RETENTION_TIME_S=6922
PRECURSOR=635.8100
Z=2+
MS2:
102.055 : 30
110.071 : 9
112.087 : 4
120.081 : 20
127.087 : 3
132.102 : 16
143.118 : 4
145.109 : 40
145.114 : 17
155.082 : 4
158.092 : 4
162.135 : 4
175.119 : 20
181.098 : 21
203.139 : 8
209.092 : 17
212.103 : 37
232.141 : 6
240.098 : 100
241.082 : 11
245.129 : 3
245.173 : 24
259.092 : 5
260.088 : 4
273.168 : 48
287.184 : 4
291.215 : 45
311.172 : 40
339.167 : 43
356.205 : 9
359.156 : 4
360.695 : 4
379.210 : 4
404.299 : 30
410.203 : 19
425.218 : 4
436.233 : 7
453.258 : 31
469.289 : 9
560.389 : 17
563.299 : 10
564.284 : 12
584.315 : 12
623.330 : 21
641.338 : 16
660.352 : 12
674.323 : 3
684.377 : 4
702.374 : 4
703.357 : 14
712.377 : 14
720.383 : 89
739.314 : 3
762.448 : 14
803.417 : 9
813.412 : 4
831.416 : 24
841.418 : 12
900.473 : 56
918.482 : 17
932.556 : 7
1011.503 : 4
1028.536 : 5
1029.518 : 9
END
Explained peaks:
ion	m/z
immonium R-NH3	112.087
immonium F	120.081
intact tag	145.109
y1-NH3	158.092
y1	175.119
y2	232.141
a1	245.173
b1	273.168
y6++	360.695
y3	379.210
b3-H3PO4	453.258
y5	623.330
y6-NH3	703.357
y6	720.383
y7-H3PO4	803.417
y8-H3PO4	900.473
Ranked matches:
1. [iTRAQ4plex]-QPT[Phospho]PPFFGR (high, 99%)
Modified residues: an iTRAQ 4-plex tag on the N-terminus and phosphorylation on T3
Elemental formula: C54[13C]3H84N14[15N]O16P
Calculated mass: 1269.6029 Da
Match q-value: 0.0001
Stretches of unproven order: P2-T3, P5-F6

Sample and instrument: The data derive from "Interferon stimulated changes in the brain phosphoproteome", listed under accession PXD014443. The origin of the sample is Mus musculus. The sample: material: primary astrocytes; extract: singly phosphorylated peptides; fraction: 2. Digestion protease: trypsin. Acquisition instrument: Q Exactive.